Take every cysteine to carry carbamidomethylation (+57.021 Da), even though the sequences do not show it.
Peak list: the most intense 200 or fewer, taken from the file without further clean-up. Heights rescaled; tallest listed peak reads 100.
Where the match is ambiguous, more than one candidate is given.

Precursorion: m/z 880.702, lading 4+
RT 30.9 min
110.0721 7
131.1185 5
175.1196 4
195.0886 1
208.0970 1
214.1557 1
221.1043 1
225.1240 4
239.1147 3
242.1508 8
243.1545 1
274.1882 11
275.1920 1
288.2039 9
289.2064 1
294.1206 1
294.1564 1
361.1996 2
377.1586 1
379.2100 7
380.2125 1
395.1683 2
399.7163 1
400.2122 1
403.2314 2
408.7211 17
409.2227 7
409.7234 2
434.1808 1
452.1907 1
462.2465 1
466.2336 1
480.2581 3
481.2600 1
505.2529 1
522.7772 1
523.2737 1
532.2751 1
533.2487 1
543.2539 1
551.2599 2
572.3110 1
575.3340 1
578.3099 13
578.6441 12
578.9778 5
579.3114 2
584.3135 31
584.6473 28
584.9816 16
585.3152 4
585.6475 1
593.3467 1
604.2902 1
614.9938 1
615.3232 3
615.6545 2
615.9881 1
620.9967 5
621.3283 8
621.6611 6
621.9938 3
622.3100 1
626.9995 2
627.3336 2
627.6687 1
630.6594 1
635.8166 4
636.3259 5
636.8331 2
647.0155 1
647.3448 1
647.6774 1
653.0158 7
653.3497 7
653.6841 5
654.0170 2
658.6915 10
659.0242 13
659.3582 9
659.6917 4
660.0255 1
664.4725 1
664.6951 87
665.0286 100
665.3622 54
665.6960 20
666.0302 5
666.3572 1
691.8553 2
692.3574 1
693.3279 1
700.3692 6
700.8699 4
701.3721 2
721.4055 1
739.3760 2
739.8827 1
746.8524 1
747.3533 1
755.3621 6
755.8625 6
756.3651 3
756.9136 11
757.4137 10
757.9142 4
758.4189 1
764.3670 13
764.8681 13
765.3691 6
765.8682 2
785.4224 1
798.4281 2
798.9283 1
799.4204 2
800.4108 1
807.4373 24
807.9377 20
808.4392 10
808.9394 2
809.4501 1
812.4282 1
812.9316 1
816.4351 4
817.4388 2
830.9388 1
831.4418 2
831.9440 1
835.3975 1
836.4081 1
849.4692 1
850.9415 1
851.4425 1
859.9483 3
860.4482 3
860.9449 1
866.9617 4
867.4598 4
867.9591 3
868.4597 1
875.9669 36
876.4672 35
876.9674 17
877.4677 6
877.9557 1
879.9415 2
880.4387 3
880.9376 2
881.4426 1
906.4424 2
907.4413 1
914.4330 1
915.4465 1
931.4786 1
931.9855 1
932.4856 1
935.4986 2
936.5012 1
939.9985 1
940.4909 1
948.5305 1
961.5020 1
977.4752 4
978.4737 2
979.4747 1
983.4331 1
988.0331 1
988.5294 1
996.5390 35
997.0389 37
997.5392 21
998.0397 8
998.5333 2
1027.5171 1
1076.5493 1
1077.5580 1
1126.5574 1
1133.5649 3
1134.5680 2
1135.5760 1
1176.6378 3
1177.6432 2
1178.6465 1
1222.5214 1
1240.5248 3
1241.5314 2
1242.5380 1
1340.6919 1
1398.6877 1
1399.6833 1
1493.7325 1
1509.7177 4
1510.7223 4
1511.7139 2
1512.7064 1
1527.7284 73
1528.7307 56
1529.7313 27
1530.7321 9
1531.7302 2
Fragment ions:
m/z 175.1196: y1+
m/z 274.1882: y2+
m/z 403.2314: y3+
m/z 532.2751: y4+
m/z 816.4351: y6+
m/z 408.7211: y6++
m/z 466.2336: y7++
m/z 522.7772: y8++
m/z 572.3110: y9++
m/z 700.3692: y11++
m/z 756.9136: y12++
m/z 807.4373: y13++
m/z 875.9669: y14++
m/z 584.3135: y14+++
m/z 939.9985: y15++
m/z 626.9995: y15+++
m/z 996.5390: y16++
m/z 664.6951: y16+++
m/z 830.9388: y27++++
m/z 636.3259: b16+++
m/z 798.4281: y6-H2O+
m/z 399.7163: y6-H2O++
m/z 400.2122: y6-NH3++
m/z 914.4330: y7-NH3+
m/z 1027.5171: y8-NH3+
m/z 691.8553: y11-NH3++
m/z 866.9617: y14-H2O++
m/z 931.4786: y15-NH3++
m/z 988.0331: y16-NH3++
m/z 812.4282: b14-H2O++
m/z 214.1557: internal LQ-CO
m/z 221.1043: internal HT-H2O
m/z 239.1147: internal HT
m/z 242.1508: internal LQ
m/z 379.2100: internal LQH
m/z 480.2581: internal LQHT
m/z 543.2539: internal QREE
m/z 110.0721: immonium H
m/z 243.1545: internal LQ isotope
m/z 275.1920: y2+ isotope
m/z 380.2125: internal LQH isotope
m/z 409.2227: y6++ isotope
m/z 409.7234: y6++ 2nd isotope
m/z 481.2600: internal LQHT isotope
m/z 523.2737: y8++ isotope
m/z 584.6473: y14+++ isotope
m/z 584.9816: y14+++ 2nd isotope
m/z 585.3152: y14+++ 3rd isotope
m/z 627.3336: y15+++ isotope
m/z 627.6687: y15+++ 2nd isotope
m/z 665.0286: y16+++ isotope
m/z 665.3622: y16+++ 2nd isotope
m/z 665.6960: y16+++ 3rd isotope
m/z 692.3574: y11-NH3++ isotope
m/z 700.8699: y11++ isotope
m/z 701.3721: y11++ 2nd isotope
m/z 757.4137: y12++ isotope
m/z 757.9142: y12++ 2nd isotope
m/z 758.4189: y12++ 3rd isotope
m/z 807.9377: y13++ isotope
m/z 808.4392: y13++ 2nd isotope
m/z 808.9394: y13++ 3rd isotope
m/z 812.9316: b14-H2O++ isotope
m/z 817.4388: y6+ isotope
m/z 867.4598: y14-H2O++ isotope
m/z 867.9591: y14-H2O++ 2nd isotope
m/z 868.4597: y14-H2O++ 3rd isotope
m/z 876.4672: y14++ isotope
m/z 876.9674: y14++ 2nd isotope
m/z 877.4677: y14++ 3rd isotope
m/z 931.9855: y15-NH3++ isotope
m/z 932.4856: y15-NH3++ 2nd isotope
m/z 988.5294: y16-NH3++ isotope
m/z 997.0389: y16++ isotope
m/z 997.5392: y16++ 2nd isotope
m/z 998.0397: y16++ 3rd isotope
ID: AQELRQSCATVQRLQHTLQQVLDQREEVR
ID confidence: good
PTMs: only the fixed ones
Theoretical neutral mass: 3518.8124 Da
Bonds covered: 15 of 28
Protein match: DNA fragmentation factor subunit alpha (DFFA, O00273)
Species: Homo sapiens
Residues the ladder does not order: A1-Q2, E3-R13, Q24-R25

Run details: Sample organism: Homo sapiens. The technique used to fragment the peptides was HCD.